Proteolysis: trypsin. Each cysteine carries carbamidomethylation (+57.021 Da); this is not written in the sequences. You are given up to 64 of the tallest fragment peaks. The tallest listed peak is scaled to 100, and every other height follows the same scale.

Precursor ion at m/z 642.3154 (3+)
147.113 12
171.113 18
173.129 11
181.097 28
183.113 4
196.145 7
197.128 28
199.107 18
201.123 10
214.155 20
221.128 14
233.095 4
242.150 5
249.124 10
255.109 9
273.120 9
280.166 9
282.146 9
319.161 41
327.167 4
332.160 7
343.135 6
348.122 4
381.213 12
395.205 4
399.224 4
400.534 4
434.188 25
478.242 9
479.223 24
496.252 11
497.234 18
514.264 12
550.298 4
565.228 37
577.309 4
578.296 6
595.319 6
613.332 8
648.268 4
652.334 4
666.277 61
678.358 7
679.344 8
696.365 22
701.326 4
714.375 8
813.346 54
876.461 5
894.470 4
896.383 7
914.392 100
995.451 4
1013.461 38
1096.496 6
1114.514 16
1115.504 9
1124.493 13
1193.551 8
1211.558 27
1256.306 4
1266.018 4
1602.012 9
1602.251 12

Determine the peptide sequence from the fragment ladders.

Precursor m/z 642.3154, charge 3+, neutral mass 1923.924 Da.

Series: y; read from: C-terminus; start: water plus a proton (19.018):
y1 147.113: +128.095 = K
y3 319.161: +172.048 = a gap that may be D + G (this step gives no order)
y4 434.188: +115.027 = D
y5 565.228: +131.040 = M
y6 666.277: +101.049 = T
y7 813.346: +147.069 = F
y8 914.392: +101.046 = T
y9 1013.461: +99.069 = V
y10 1114.514: +101.053 = T
y11 1211.558: +97.044 = P
Spacing between the final y ion and MH+: 713.37 = residues not identified by this step

b-ion ladder, read starting at the N-terminus, from a single proton (1.007):
b2 242.150: +241.143 = a gap that may be L/I + Q (this step gives no order)
b 514.264: +272.114 = residues not identified by this step
b 613.332: +99.068 = V
b 714.375: +101.043 = T

Sequence with mass gaps: [241.143][272.114]VTPTVTFTMD[172.048]K.

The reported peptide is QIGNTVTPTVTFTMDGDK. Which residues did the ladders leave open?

- QI: calculated 241.143, observed 241.143
- GNT: calculated 272.112, observed 272.114
- GD: calculated 172.048, observed 172.048
Its calculated mass is 1923.925 Da, and the precursor gives 1923.924.

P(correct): 0.99
Fragment matches:
- 147.113: y1
- 171.113: int. IG
- 173.129: int. TV-CO
- 181.097: int. TP-H2O
- 183.113: int. TV-H2O
- 199.107: int. TP
- 201.123: int. TV
- 214.155: a2
- 221.128: int. TF-CO
- 233.095: int. TM
- 242.150: b2
- 249.124: int. TF
- 255.109: int. GNT-H2O
- 273.120: int. GNT
- 282.146: b3-NH3
- 319.161: y3
- 348.122: int. TMD
- 395.205: b4-H2O
- 399.224: int. TVTP
- 434.188: y4
- 496.252: b5-H2O
- 497.234: b5-NH3
- 514.264: b5
- 565.228: y5
- 595.319: b6-H2O
- 613.332: b6
- 648.268: y6-H2O
- 666.277: y6
- 696.365: b7-H2O
- 714.375: b7
- 813.346: y7
- 894.470: b9-H2O
- 896.383: y8-H2O
- 914.392: y8
- 995.451: y9-H2O
- 1013.461: y9
- 1096.496: y10-H2O
- 1114.514: y10
- 1193.551: y11-H2O
- 1211.558: y11